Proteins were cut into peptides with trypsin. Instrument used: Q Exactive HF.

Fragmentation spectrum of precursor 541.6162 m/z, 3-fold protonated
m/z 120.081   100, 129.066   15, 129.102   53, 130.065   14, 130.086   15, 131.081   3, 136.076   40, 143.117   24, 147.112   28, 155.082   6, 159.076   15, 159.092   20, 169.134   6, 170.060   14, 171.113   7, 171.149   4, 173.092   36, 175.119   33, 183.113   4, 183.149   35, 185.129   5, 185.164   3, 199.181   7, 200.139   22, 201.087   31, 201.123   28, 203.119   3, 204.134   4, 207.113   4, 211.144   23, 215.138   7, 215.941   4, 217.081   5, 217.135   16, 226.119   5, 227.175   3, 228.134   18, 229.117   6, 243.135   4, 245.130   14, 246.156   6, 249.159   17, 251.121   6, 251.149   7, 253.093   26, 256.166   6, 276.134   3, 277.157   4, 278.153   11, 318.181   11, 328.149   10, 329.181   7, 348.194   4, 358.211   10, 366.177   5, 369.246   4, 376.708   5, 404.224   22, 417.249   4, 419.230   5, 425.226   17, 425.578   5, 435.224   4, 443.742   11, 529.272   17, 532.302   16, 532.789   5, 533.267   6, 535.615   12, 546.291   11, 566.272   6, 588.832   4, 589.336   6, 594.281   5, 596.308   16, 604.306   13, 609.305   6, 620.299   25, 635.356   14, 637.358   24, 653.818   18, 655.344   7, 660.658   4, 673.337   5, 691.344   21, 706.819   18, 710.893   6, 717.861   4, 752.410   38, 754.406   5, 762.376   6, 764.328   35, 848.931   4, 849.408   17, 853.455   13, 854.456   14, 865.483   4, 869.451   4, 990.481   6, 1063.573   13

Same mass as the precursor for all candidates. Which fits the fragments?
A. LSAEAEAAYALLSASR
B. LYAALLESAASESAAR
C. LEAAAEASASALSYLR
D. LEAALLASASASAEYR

LYAALLESAASESAAR, candidate B. Per candidate, the matched b and y ions number 2 for A, 11 for B, 3 for C and 3 for D.

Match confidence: very high, 99%
Peak labels: 136.076 Imm-Y; 175.119 y1; 620.299 y6; 404.224 y4; 691.344 y7; 249.159 a2; 849.408 y9; 535.615 prec-H2O+++; 762.376 y8; 533.267 y5; 246.156 y2; 419.230 b4; 673.337 y7-H2O; 348.194 b3; 277.157 b2